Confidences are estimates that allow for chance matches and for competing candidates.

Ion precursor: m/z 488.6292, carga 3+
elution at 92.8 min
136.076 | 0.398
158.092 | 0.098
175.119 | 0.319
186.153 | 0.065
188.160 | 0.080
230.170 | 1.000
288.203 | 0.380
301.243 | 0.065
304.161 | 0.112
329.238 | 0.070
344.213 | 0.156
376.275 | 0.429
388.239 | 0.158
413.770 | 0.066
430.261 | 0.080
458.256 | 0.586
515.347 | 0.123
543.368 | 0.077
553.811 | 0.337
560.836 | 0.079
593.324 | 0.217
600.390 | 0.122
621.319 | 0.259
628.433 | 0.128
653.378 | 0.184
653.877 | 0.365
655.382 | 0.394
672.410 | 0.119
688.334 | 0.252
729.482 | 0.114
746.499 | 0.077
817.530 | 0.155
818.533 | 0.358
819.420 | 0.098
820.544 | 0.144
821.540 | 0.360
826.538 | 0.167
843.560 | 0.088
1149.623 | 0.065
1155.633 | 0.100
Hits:
1) [TMT6plex]-NNYPTIRK[TMT6plex] 99%
Elemental formula: C60[13C]8H112N16[15N]2O17 | Matched intensity: 47% | Cleavages seen: 5 of 7 | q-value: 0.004 | Measured neutral mass: 1462.866 Da | Order not fixed by the main ion series: P4-T5, I6-R7
Marked peaks: Imm-Y = 136.076, intact tag = 230.170, b1 = 344.213, y1 = 376.275, y5-NH3++ = 413.770, a2 = 430.261, b2 = 458.256, y2-NH3 = 515.347, y7++ = 560.836, a3 = 593.324, b3 = 621.319, y3-NH3 = 628.433, y4-NH3 = 729.482, b5 = 819.420, y5-NH3 = 826.538, y5 = 843.560

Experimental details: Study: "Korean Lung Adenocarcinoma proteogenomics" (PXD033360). Sample organism: Homo sapiens. Recorded for this sample: material: lung tissue; clinical group: never-smoker lung adenocarcinoma without EGFR or ALK alteration; extract: tryptic peptides, high-pH reversed-phase fraction, global proteome; fraction: 10. The peptides result from digestion with trypsin. Peptides were fragmented with HCD and the spectra were recorded on Q Exactive.